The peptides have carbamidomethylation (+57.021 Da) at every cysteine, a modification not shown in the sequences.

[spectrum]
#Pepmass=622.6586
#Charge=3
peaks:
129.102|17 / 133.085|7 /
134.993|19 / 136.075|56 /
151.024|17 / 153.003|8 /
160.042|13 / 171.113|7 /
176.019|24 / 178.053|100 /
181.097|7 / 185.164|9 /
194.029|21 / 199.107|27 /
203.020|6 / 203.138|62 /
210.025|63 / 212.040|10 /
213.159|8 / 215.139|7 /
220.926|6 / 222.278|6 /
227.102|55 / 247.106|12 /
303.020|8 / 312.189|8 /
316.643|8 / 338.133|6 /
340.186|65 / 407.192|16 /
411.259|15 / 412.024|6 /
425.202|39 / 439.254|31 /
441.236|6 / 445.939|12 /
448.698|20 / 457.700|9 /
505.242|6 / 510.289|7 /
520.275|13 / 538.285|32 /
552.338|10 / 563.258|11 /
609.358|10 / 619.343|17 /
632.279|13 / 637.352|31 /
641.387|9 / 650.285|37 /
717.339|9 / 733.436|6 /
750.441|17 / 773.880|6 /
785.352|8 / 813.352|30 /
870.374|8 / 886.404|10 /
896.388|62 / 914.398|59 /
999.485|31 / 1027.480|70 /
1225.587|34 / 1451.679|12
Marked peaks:
m/z 1027.480: b8
m/z 340.186: internal PEL
m/z 203.138: y2
m/z 896.388: b7-H2O
m/z 914.398: b7
m/z 136.075: imm(Y)
m/z 425.202: internal PTPE
m/z 650.285: b5
m/z 1225.587: b10
m/z 538.285: internal PTPEL
m/z 439.254: internal PELV
m/z 999.485: a8
m/z 637.352: internal PTPELV
m/z 813.352: b6
m/z 448.698: b7-H2O²⁺
m/z 632.279: b5-H2O
m/z 1451.679: b12
m/z 563.258: b4
m/z 552.338: internal PELVL
m/z 886.404: a7
m/z 641.387: y6
m/z 457.700: b7²⁺
m/z 717.339: b12-H2O²⁺
m/z 316.643: b5-H2O²⁺
m/z 312.189: internal TLP
m/z 785.352: a6
m/z 505.242: b8-H2O²⁺
m/z 441.236: internal TPEL
m/z 773.880: b13-H2O²⁺
Possible identities:
* RENYSYTLPTPELVLA (99%)
Elemental formula: C85H132N20O27
Monoisotopic mass: 1864.9571 Da
Precursor error: -1.7 ppm
Share of listed intensity explained: 57%
Bonds covered: 8 of 15
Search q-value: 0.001
Precursor neutral mass: 1864.954 Da
Termini: one end was not made by the enzyme
Order not shown by the fragments: R1-Y4, P9-T10, P11-E12, L13-V14, L15-A16

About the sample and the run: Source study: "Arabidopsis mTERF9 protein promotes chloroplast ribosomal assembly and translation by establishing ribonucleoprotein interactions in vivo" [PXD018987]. Origin (species): Arabidopsis thaliana. Proteolysis: trypsin. Acquired on Q Exactive.